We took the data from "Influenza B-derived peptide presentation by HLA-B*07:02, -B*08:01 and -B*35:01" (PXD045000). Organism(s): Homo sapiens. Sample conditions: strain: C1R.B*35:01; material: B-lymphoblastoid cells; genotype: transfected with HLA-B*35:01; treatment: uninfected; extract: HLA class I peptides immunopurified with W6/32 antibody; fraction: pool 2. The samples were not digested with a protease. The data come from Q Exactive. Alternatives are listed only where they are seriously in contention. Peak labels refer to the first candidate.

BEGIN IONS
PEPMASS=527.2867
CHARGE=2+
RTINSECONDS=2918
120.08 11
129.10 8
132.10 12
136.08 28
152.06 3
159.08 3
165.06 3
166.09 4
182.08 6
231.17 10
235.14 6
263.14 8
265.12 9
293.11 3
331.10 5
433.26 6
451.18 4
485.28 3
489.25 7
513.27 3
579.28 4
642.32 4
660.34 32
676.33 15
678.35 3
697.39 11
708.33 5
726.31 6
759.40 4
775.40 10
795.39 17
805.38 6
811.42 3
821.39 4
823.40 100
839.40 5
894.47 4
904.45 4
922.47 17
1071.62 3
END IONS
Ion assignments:
132.10	y1 +L
231.17	y2 +V
660.34	b6
823.40	b7 +Y
922.47	b8 +V
642.32	b6-H2O
805.38	b7-H2O
904.45	b8-H2O
894.47	a8
235.14	internal YV-CO
263.14	internal YV
451.18	internal DTAY
513.27	internal PKDTA
676.33	internal PKDTAY
136.08	Y immonium
Top hit: FPKDTAYVL
Reliability: high
PTMs: none; Elemental formula: C51H76N10O14; Mass error: +4.4 ppm; Residues whose order the peaks leave open: F1-A6